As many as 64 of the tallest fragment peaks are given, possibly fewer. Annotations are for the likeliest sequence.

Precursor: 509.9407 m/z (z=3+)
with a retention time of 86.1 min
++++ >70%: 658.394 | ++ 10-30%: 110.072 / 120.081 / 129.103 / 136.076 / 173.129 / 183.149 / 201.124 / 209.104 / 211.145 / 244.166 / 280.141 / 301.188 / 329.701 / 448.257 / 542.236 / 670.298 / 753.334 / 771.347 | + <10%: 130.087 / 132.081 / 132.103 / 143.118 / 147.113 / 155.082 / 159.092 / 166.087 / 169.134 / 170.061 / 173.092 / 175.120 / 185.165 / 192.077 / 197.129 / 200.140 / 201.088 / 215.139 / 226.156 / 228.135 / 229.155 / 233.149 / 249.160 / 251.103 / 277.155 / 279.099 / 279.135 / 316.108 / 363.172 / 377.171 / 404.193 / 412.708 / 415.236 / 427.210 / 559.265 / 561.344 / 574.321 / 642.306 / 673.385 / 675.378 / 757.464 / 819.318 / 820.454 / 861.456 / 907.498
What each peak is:
y(1): 147.11
y(2): 244.17
y(3): 301.19
y(4): 448.26
y(5): 561.34
y(6): 658.39
y(6)^2: 329.70
y(7): 757.46
b(2): 209.10
b(3): 280.14
b(4): 427.21
b(5): 542.24
b(6): 670.30
b(7): 771.35
y(1)-H2O: 129.10
y(1)-NH3: 130.09
y(2)-H2O: 226.16
b(7)-H2O: 753.33
b(7)-H2O^2: 377.17
a(6): 642.31
internal GP: 155.08
internal VP-CO: 169.13
internal TV-CO: 173.13
internal PL-CO: 183.15
internal VP: 197.13
internal TV: 201.12
internal PL: 211.15
internal PLFG: 415.24
Imm-H: 110.07
Imm-F: 120.08
Peptide: AHAFDQTVPLFGPK (confidence 0.99)
Mods: none
Share of listed intensity explained: 70%
Bonds covered: 12 of 13
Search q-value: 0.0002
Protein's organism: Nematostella vectensis
Precursor neutral mass: 1526.800 Da
Stretches of unproven order: A1-H2

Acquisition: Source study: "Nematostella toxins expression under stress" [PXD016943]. The sample was sourced from Nematostella vectensis. The sample: material: whole polyps (3 females pooled); strain: North Carolina population; treatment: control (20 °C, normal conditions). Digestion enzyme: trypsin. For these measurements the instrument was Q Exactive and fragmentation was done by HCD.